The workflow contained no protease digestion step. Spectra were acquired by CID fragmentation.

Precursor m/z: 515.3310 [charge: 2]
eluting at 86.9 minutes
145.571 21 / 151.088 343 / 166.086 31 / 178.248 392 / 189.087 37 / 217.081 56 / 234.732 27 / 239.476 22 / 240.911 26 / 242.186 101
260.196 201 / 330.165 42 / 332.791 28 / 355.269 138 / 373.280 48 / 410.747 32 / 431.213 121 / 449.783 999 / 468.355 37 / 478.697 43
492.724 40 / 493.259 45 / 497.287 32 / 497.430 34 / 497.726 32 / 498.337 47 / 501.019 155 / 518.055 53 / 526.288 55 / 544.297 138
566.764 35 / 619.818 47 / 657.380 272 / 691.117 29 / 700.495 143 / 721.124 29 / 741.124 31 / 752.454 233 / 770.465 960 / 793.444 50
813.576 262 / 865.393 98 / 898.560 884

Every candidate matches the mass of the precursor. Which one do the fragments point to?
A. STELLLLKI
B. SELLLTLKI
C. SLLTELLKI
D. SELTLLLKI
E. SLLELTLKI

SELTLLLKI (D).

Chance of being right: 0.99
Peaks accounted for:
a2 189.087
b2 217.081
y2-H2O 242.186
y2 260.196
b3 330.165
y3-H2O 355.269
y3 373.280
b4 431.213
b8²⁺ 449.783
y4-H2O 468.355
b5-H2O 526.288
b5 544.297
b6 657.380
y6 700.495
b7-H2O 752.454
b7 770.465
y7 813.576
b8 898.560